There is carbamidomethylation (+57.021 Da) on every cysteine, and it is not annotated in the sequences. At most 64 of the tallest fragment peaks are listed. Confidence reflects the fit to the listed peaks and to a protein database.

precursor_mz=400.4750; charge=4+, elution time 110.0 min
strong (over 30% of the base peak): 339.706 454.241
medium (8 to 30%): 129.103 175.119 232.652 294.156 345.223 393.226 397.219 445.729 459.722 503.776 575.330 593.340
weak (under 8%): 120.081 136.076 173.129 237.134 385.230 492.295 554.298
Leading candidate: GVHVVTVNDYLARR [0.99]
Molecular formula: C70H115N23O20 | Matched intensity: 91% | Cleavages seen: 8 of 13 | Order taken from the database: G1-H3, Y10-R13
Fragment assignments: 454.241 is y7^2, 339.706 is y5^2, 294.156 is b3, 503.776 is y8^2, 175.119 is y1, 397.219 is y6^2, 575.330 is b6-H2O, 445.729 is y7-NH3^2, 393.226 is b4, 593.340 is b6, 129.103 is a2, 492.295 is b5, 136.076 is imm(Y), 554.298 is y9^2, 385.230 is y3-NH3, 237.134 is VH internal

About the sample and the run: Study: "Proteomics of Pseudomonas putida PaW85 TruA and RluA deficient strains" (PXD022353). Sample origin: Pseudomonas putida KT2440. Sample details: strain: PaW85 (KT2440 isogenic); material: whole cells; genotype: rluA deletion; medium: M9 glucose + casamino acids; time: mid-log phase. Proteolytic enzyme: trypsin. The data come from LTQ Orbitrap XL.